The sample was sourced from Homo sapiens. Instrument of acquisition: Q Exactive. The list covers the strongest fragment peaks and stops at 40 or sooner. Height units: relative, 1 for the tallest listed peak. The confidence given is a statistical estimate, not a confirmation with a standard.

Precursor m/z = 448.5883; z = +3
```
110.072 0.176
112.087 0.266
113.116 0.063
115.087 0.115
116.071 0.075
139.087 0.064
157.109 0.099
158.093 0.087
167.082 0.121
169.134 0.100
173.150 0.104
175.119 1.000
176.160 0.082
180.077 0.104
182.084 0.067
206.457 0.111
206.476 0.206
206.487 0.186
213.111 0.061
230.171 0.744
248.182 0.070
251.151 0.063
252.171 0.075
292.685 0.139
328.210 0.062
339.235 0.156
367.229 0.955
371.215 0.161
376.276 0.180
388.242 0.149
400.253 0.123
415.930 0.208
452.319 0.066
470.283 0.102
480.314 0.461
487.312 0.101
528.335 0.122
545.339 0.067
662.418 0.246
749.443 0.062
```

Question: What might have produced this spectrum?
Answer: (+229.16)-HLLS(+79.97)PVGRR
Reliability: very strong, 99%

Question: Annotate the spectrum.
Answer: 110.072 H immonium, 112.087 R-NH3 immonium, 157.109 y1-H2O, 158.093 y1-NH3, 175.119 y1, 230.171 whole tag, 292.685 y5²⁺, 339.235 a1, 367.229 b1, 371.215 y3-NH3, 388.242 y3, 415.930 prec-H3PO4³⁺, 452.319 a2, 470.283 y4-NH3, 480.314 b2, 487.312 y4, 662.418 b4-H3PO4

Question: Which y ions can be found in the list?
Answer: y1, y3, y4 and y5.

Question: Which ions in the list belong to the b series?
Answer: b1 and b2.

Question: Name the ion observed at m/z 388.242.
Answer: You are looking at y3 at m/z 388.242, which corresponds to the last 3 residues (GRR), charge 1+.